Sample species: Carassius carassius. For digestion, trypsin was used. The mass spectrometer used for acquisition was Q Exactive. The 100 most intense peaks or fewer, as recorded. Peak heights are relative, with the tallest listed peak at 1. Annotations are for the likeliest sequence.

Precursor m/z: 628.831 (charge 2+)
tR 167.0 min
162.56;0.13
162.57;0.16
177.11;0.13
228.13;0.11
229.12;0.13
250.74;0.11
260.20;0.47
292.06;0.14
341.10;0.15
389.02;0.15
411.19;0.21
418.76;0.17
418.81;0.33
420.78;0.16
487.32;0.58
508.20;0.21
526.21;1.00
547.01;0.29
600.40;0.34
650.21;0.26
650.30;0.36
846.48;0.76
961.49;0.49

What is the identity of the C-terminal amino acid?
Lysine, symbol K.

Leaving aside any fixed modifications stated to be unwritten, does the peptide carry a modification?
Yes. On the peptide: cyclisation to pyroglutamate on the N-terminus.

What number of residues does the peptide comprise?
11 residues.

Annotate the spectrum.
y2 +LK at 260.20 | y4 +NI at 487.32 | y5 +L at 600.40 | y7 +DM at 846.48 | y8 +D at 961.49 | b4 at 411.19 | b5 +D at 526.21 | b5-18 at 508.20 | int(LN) at 228.13 | int(LD) at 229.12

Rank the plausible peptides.
1. [Gln->pyro-Glu]-QALDDMLNILK | 0.99